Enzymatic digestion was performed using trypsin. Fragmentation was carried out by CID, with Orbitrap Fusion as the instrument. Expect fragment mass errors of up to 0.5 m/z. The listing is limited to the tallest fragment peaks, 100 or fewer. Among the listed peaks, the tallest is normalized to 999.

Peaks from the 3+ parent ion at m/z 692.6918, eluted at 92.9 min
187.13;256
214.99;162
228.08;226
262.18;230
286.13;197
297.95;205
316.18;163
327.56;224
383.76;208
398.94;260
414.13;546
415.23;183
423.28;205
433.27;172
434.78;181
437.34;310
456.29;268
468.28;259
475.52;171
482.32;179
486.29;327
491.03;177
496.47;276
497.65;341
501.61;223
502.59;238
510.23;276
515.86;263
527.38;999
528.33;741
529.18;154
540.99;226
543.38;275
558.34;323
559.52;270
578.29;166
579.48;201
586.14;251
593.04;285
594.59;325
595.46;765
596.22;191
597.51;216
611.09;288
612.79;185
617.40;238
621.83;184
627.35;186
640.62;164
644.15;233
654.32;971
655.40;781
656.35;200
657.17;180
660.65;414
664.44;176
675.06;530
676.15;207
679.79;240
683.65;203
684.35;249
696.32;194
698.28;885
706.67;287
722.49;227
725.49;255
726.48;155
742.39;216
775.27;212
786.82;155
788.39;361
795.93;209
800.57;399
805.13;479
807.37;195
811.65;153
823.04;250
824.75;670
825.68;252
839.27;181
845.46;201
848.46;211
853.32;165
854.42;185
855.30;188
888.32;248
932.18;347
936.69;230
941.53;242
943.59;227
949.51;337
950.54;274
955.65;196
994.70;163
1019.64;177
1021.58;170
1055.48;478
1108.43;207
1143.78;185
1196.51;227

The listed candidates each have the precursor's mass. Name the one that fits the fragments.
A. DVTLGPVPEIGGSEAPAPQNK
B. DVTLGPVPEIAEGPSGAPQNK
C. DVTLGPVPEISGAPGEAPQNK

A = DVTLGPVPEIGGSEAPAPQNK. In terms of matched b and y ions, the counts are 14 for A, 10 for B and 11 for C.

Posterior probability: 99%
Peaks accounted for: 654.32 y6, 725.49 y7, 854.42 y8, 941.53 y9, 1055.48 y11, 698.28 y14^2+, 824.75 y17^2+, 214.99 b2, 316.18 b3, 1021.58 b10, 187.13 a2, 468.28 b5-18 or y4-18, 486.29 y4 or b5, 795.93 y16^2+ or b17^2+, 726.48 y7 13C